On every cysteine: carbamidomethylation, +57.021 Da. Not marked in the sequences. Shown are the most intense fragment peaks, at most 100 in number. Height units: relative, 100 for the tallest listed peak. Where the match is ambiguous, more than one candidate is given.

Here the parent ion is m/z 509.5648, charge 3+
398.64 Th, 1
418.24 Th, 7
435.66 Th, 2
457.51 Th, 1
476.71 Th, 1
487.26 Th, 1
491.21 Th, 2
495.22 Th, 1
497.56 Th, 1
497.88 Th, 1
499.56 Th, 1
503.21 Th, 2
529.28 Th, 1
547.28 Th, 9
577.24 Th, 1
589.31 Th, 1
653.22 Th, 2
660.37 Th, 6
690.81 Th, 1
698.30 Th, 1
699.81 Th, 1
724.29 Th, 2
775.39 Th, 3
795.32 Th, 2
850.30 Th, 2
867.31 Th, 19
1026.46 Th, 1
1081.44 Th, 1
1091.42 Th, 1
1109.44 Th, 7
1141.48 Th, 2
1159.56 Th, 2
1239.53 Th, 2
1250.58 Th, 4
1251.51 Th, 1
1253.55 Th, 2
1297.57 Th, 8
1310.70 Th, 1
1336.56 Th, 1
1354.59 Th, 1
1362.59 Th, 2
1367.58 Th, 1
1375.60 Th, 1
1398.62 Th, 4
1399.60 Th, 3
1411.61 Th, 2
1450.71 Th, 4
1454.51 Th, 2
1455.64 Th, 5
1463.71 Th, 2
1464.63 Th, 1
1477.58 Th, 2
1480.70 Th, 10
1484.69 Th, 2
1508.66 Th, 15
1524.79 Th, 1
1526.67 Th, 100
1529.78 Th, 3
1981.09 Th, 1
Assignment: AGTGVDNVDLEAATR and a calcium ion in place of two protons (+37.947 Da), position not fixed by the fragments - fairly confident
Organism: Homo sapiens
Interpreted peaks:
| m/z | ion |
|---|---|
| 418.24 | y(4) |
| 547.28 | y(5) |
| 660.37 | y(6) |
| 775.39 | y(7) |
| 1141.48 | y(10) |
| 1297.57 | y(12) |
| 1398.62 | y(13) |
| 699.81 | y(13) 2+ |
| 1455.64 | y(14) |
| 653.22 | b(7) |
| 867.31 | b(9) |
| 1109.44 | b(11) |
| 1251.51 | b(13) |
| 529.28 | y(5)-H2O |
| 690.81 | y(13)-H2O 2+ |
| 1091.42 | b(11)-H2O |
| 1081.44 | a(11) |
| 1526.67 | p |

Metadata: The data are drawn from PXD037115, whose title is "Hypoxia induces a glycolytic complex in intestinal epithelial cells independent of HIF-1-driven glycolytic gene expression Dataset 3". Sample origin: Homo sapiens. Experimental condition: strain: Caco-2; material: cells. Proteins were proteolysed with trypsin. Acquisition instrument: Q Exactive. Where isotope peaks gave a fragment's charge, it was converted to its singly charged m/z.